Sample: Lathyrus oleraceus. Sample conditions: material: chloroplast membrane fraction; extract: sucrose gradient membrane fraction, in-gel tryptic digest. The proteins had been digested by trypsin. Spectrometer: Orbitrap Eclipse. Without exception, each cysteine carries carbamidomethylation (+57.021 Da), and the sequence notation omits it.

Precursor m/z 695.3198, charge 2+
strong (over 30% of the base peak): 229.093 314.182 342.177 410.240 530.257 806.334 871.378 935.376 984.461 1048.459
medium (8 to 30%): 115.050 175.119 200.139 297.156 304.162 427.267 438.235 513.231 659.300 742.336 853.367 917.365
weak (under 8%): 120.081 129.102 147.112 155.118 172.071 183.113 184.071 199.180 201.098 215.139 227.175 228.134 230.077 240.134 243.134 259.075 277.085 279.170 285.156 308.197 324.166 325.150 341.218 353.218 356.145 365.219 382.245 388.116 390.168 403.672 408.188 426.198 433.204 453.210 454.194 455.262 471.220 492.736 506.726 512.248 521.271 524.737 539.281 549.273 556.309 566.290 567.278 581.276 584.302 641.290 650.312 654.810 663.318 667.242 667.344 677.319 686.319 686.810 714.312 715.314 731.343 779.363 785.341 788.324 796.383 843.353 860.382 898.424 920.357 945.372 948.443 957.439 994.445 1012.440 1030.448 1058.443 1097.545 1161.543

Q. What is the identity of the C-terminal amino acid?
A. R, arginine.

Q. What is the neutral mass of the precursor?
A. Multiplying (m/z − 1.00728) by 2 gives a neutral mass of 1388.625 Da.

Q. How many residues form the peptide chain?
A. It has 12 residues.

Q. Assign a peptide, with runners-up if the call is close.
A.
* GGNLLEM[Oxidation]EPEER | confident, 99%

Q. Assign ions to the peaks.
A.
935.38 y7+
871.38 y7-CH4SO+
1048.46 y8+
530.26 y4+
984.46 y8-CH4SO+
229.09 b3+
806.33 y6+
314.18 a4+
342.18 b4+
742.34 y6-CH4SO+
659.30 y5+
304.16 y2+
175.12 y1+
917.37 y7-H2O+
438.24 b5-NH3+
427.27 a5+
513.23 y4-NH3+
115.05 b2+
200.14 internal NL-CO
455.26 b5+
641.29 y5-H2O+
1097.55 y9-CH4SO+
1161.54 y9+
199.18 internal LL-CO
172.07 internal GN
663.32 parent-CH4SO++
201.10 a3+
228.13 internal NL
1030.45 y8-H2O+
584.30 b6+
567.28 b6-NH3+
686.32 parent-H2O++
788.32 y6-H2O+
433.20 y3+
259.08 internal EM[Oxidation]-H2O
524.74 y8++
285.16 internal GNL
243.13 internal LE
277.09 internal EM[Oxidation]
714.31 b7-NH3+
325.15 b4-NH3+
215.14 internal LE-CO
356.15 internal EPE
341.22 internal NLL
686.81 parent-NH3++
227.18 internal LL
403.67 y6++
390.17 internal LEM[Oxidation]
581.28 y9++
492.74 y8-CH4SO++
731.34 b7+
843.35 b8-NH3+
667.34 b7-CH4SO+
860.38 b8+
566.29 b6-H2O+
796.38 b8-CH4SO+
556.31 a6+
957.44 b9+
512.25 y4-H2O+
324.17 b4-H2O+

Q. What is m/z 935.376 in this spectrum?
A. Identity of m/z 935.376: y7+ - the last 7 residues (EMEPEER), charge 1+.

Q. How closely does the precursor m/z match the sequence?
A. We calculate m/z 695.3194, so the error is +0.6 ppm.